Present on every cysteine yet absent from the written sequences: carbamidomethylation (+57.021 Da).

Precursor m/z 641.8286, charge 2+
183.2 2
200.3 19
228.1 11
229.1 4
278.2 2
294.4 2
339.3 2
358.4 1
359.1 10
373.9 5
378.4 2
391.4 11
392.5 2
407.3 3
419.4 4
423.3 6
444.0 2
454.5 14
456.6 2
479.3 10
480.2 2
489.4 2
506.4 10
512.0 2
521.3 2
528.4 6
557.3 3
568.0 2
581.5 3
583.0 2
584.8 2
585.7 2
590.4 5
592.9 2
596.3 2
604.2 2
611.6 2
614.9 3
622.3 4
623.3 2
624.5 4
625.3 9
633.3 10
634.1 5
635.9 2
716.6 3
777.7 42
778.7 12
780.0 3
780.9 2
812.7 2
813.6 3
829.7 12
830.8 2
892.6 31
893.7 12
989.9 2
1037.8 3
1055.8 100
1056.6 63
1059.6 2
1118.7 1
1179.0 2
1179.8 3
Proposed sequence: NIYDPLLCFK
Confidence: confident
Mods: only the fixed ones
Molecular formula: C60H91N13O16S
Monoisotopic mass: 1281.6427 Da
Precursor mass error: -0.1 ppm
Precursor neutral mass: 1281.643 Da
Stretches of unproven order: N1-I2, P5-L6, F9-K10
Assignments:
183.2 2 ?
200.3 19 a2+
228.1 11 b2+
229.1 4 ?
278.2 2 ?
294.4 2 y2+
339.3 2 ?
358.4 1 ?
359.1 10 ?
373.9 5 ?
378.4 2 ?
391.4 11 b3+
392.5 2 b3+ isotope
407.3 3 ?
419.4 4 ?
423.3 6 ?
444.0 2 ?
454.5 14 y3+
456.6 2 ?
479.3 10 ?
480.2 2 ?
489.4 2 b4-NH3+
506.4 10 b4+
512.0 2 ?
521.3 2 ?
528.4 6 ?
557.3 3 ?
568.0 2 ?
581.5 3 ?
583.0 2 ?
584.8 2 ?
585.7 2 ?
590.4 5 ?
592.9 2 ?
596.3 2 ?
604.2 2 ?
611.6 2 ?
614.9 3 ?
622.3 4 ?
623.3 2 ?
624.5 4 ?
625.3 9 ?
633.3 10 ?
634.1 5 ?
635.9 2 ?
716.6 3 b6+
777.7 42 y6+
778.7 12 y6+ isotope
780.0 3 ?
780.9 2 ?
812.7 2 ?
813.6 3 ?
829.7 12 b7+
830.8 2 b7+ isotope
892.6 31 y7+
893.7 12 y7+ isotope
989.9 2 ?
1037.8 3 y8-H2O+
1055.8 100 y8+
1056.6 63 y8+ isotope
1059.6 2 ?
1118.7 1 b9-H2O+
1179.0 2 ?
1179.8 3 ?

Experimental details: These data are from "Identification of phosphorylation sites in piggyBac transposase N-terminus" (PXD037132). Species sampled: Homo sapiens. Sample conditions: material: purified piggyBac transposase (excised gel band); extract: in-gel AspN digest. The mass spectrometer used for acquisition was LTQ Orbitrap Velos. Fragment masses are of low resolution, good to about 0.5 m/z.